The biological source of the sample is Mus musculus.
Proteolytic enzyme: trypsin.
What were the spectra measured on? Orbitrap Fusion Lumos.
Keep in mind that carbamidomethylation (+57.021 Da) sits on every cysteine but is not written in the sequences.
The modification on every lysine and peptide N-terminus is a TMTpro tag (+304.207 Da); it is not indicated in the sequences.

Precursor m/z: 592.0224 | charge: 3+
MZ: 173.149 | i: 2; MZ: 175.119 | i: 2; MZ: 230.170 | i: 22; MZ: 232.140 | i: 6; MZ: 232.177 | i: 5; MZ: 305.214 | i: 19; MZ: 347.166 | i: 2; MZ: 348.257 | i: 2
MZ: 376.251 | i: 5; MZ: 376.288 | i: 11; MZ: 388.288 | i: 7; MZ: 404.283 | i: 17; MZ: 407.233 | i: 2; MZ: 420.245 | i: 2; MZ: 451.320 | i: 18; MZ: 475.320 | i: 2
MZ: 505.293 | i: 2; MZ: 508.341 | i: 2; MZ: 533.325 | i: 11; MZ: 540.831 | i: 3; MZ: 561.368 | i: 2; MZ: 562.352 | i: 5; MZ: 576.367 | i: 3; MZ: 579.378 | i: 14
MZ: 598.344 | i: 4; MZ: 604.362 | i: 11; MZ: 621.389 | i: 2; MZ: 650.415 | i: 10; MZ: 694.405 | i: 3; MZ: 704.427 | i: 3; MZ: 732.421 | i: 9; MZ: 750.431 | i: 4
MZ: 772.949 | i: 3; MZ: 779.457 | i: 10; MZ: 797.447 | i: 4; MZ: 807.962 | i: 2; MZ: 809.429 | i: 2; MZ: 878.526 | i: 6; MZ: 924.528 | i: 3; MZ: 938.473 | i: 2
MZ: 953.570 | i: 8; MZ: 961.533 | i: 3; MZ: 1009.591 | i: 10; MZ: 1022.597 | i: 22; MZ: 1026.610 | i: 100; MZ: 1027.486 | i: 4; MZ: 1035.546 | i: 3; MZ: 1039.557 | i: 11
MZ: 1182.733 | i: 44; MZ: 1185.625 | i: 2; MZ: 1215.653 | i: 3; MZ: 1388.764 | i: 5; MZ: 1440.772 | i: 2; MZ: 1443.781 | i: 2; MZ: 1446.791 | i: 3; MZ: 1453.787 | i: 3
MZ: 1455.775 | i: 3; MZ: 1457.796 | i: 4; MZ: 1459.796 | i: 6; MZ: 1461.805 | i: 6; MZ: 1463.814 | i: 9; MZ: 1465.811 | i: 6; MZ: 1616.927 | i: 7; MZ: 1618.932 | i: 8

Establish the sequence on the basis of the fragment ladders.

Taking the precursor at m/z 592.0224 with its charge of 3+, we get a neutral mass of 1773.045 Da.

y ions read from the C-terminal end; the starting point is water plus a proton (19.018):
y1 451.320: +432.302 = K(+304.21)
y2 579.378: +128.058 = Q
y3 694.405: +115.027 = D
y4 809.429: +115.024 = possibly D
y5 938.473: +129.044 = E
Delta mass, final y ion to intact peptide (MH+): 835.58 = a gap that could be K(+304.21) + V, after taking off the terminal +304.21

That gives <gap 835.58>E<gap 115.024>DQK; these steps do not settle the rest.

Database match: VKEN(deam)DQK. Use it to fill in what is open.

(tmtpro)-VK(tmtpro) accounts for the 835.58 gap (calc. 835.578).
N(deam) accounts for the 115.024 gap (calc. 115.027).
Peptide mass: 1773.045 Da (calculated).

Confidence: firm
Fragment assignments: 451.320 = y1, 579.378 = y2, 694.405 = y3, 809.429 = y4, 938.473 = y5, 404.283 = b1, 540.831 = b4^2+, 598.344 = b5^2+, 561.368 = y2-H2O, 562.352 = y2-NH3, 376.288 = a1, 305.214 = cleaved tag